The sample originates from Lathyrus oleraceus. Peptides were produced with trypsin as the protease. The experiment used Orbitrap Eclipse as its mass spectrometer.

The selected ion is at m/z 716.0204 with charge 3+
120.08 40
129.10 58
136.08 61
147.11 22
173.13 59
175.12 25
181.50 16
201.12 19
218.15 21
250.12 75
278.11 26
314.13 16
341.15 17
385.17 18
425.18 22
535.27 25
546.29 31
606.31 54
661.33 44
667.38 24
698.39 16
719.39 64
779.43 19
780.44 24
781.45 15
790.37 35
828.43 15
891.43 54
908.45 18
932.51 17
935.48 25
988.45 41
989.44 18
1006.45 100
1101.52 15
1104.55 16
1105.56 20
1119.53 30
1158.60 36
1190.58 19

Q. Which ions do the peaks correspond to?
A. {"147.11": "y1", "218.15": "y2", "535.27": "y5", "606.31": "y6", "719.39": "y7", "932.51": "y9", "1158.60": "y11", "278.11": "b2", "425.18": "b3", "988.45": "b8", "129.10": "y1-H2O", "201.12": "y2-NH3", "250.12": "a2", "341.15": "internal-PEN", "120.08": "immonium F", "136.08": "immonium Y"}

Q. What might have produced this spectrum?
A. NYFPDHTLPENVIATTDAK
Confidence: 0.99
Probably mixed in: SIIEQSGIEAIDTEDNGTVR [z=3] - y1 175.12, y6 661.33, y7 790.37, y9 1006.45, y10 1119.53